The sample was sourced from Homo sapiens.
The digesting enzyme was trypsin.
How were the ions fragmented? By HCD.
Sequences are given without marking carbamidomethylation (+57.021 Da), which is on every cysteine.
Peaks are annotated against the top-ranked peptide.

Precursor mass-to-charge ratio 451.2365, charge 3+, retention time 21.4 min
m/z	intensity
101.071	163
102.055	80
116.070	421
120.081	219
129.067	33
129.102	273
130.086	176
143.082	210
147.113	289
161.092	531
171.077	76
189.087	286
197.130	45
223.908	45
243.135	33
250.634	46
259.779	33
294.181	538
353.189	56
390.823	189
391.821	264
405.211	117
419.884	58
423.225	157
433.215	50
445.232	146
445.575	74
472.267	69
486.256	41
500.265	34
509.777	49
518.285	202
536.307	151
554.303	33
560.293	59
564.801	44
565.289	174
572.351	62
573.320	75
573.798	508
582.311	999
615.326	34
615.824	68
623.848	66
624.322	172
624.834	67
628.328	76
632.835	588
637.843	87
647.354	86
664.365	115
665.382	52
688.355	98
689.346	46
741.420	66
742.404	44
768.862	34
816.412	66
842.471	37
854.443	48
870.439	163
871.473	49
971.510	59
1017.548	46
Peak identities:
mz,ion
147.113,y1
294.181,y2
423.225,y3
536.307,y4
664.365,y5
518.285,y8^2+
582.311,y9^2+
632.835,y10^2+
189.087,b2
129.102,y1-H2O
130.086,y1-NH3
405.211,y3-H2O
1017.548,y8-H2O
573.798,y9-NH3^2+
624.322,y10-NH3^2+
171.077,b2-H2O
161.092,a2
445.232,p-H2O^3+
243.135,int(LE)
101.071,imm. Q
102.055,imm. E
120.081,imm. F
Peptide: STQRSQQLEFK (prob. 99%)
PTMs: none
Elemental formula: C57H94N18O20
Mass error: -1.1 ppm
Explained intensity: 63%
Cleavages seen: 8 of 10